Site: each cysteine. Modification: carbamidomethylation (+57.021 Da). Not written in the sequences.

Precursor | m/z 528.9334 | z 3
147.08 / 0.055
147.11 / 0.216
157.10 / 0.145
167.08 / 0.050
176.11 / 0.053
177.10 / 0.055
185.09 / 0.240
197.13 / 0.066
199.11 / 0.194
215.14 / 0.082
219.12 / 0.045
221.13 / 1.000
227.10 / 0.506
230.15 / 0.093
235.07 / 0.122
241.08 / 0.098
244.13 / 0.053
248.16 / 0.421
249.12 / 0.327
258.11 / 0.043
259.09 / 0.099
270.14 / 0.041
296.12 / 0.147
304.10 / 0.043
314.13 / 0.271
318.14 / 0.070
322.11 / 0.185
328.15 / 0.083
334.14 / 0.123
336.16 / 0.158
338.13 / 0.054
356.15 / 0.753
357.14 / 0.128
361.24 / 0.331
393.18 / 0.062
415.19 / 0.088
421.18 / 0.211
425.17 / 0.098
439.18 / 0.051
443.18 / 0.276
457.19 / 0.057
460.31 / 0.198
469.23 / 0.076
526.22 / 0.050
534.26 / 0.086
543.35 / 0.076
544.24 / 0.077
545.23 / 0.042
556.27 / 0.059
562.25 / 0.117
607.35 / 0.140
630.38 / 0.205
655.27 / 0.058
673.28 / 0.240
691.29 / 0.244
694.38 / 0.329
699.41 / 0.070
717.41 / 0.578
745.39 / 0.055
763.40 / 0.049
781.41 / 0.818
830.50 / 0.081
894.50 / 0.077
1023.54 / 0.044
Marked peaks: 147.11 y1; 157.10 int(SP-CO); 167.08 int(SP-H2O); 185.09 int(SP); 197.13 int(LT-H2O); 199.11 int(PE-CO); 215.14 int(LT); 221.13 a2; 227.10 int(PE); 230.15 y2-H2O; 235.07 int(SM[+15.9949]); 241.08 int(EE-H2O); 248.16 y2; 249.12 b2; 259.09 int(EE); 296.12 int(SPE-H2O); 304.10 int(SSM[+15.9949]-H2O); 314.13 int(SPE); 318.14 b3-H2O; 322.11 int(SSM[+15.9949]); 334.14 int(SM[+15.9949]V); 336.16 b3; 338.13 int(PEE-H2O); 356.15 int(PEE); 357.14 int(PEE) isotope; 361.24 y3; 421.18 int(SSM[+15.9949]V); 443.18 int(SPEE); 460.31 y4; 469.23 int(PEEI); 534.26 a5; 543.35 y5-CH4SO; 544.24 b5-H2O; 545.23 b5-H2O isotope; 556.27 int(PEEIS); 562.25 b5; 607.35 y5; 630.38 y6-CH4SO; 673.28 b6-H2O; 691.29 b6; 694.38 y6; 717.41 y7-CH4SO; 763.40 y7-H2O; 781.41 y7; 830.50 y8-CH4SO; 894.50 y8; 1023.54 y9
Proposed sequence: TFSPEEISSM[+15.9949]VLTK
Reliability: 0.99
Modifications: oxidation on M10
Matched intensity: 91%
Bonds covered: 11 of 13
Neutral mass: 1583.778 Da

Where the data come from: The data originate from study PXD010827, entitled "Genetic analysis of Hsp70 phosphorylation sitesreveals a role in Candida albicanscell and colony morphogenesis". Derived from Candida albicans. Experimental condition: strain: KC807; material: cells; genotype: heptahistidine-tagged SSA1; time: 3 h; extract: His-tag pulldown of Ssa1, gel band 70-85 kDa, trypsin digest. The data come from Q Exactive.